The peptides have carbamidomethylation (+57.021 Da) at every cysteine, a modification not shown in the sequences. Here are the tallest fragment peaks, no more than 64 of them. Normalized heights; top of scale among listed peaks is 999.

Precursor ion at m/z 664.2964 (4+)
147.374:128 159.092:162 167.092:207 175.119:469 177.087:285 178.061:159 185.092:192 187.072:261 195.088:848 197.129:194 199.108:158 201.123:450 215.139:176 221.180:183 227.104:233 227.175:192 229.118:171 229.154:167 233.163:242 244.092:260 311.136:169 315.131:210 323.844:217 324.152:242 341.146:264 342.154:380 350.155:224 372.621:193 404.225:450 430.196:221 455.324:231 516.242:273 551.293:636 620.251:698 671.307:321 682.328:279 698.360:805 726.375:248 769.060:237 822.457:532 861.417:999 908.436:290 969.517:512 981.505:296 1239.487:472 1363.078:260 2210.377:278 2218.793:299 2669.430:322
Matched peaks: 167.092 is a2, 175.119 is y1, 195.088 is b2, 197.129 is int. TL-H2O, 199.108 is int. PE-CO, 215.139 is int. TL, 227.104 is int. PE, 244.092 is int. EN, 341.146 is b6-H2O 2+, 342.154 is b3, 350.155 is b6 2+, 404.225 is y4, 551.293 is y5, 620.251 is b10 2+, 698.360 is y6, 861.417 is y7, 1239.487 is b10
Best candidate: GHFYGHYDFDPENTLYFFTAGR - highly likely
PTMs: none; Elemental formula: C126H160N30O35; Calculated monoisotopic mass: 2653.1662 Da; Mass error: -3.7 ppm; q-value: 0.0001; Species: Madurella mycetomatis; Precursor neutral mass: 2653.156 Da; Stretches of unproven order: G1-H2, Y4-H6, Y7-D10, P11-L15, T19-G21

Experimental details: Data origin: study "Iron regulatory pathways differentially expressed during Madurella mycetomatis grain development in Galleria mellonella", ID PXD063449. Sample from Madurella mycetomatis. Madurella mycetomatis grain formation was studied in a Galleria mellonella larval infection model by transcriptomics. Conditions of this sample: strain: MM55; material: mycelia; treatment: iron limitation; time: 7 days; medium: iron-deplete yeast nitrogen base with glucose and glutamine, pH 6.5; extract: SDS lysate, FASP tryptic digest. Proteins were digested with trypsin. Instrument used: Q Exactive. Fragmentation used: HCD.